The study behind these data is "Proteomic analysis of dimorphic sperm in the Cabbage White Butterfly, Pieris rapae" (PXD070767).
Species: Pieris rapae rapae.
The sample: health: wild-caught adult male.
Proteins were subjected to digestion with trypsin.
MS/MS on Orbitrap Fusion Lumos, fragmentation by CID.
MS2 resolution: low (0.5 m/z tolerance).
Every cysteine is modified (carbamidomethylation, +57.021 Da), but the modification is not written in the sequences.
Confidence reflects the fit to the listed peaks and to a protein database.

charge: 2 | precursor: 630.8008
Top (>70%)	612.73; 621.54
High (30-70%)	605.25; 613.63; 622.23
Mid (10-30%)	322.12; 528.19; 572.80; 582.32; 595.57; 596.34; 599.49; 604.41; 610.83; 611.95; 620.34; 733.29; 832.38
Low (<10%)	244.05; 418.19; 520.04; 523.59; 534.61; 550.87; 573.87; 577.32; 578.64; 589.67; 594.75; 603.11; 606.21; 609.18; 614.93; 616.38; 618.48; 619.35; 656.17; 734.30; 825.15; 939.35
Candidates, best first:
1) NEGQVQPAN[Deamidated]FR | 85%
2) NEGQVQ[Deamidated]PANFR | 5%
These differ only in where the modification sits.
Modifications: deamidation on N9 | Error: -1.9 ppm | Intensity explained: 35%
Fragment assignments (first sequence): b2 (244.05) | y2 (322.12) | b5 (528.19) | y5 (605.25) | y5 isotope (606.21) | prec-H2O++ (621.54) | b6 (656.17) | y6 (733.29) | y6 isotope (734.30) | y7 (832.38) | b9 (939.35)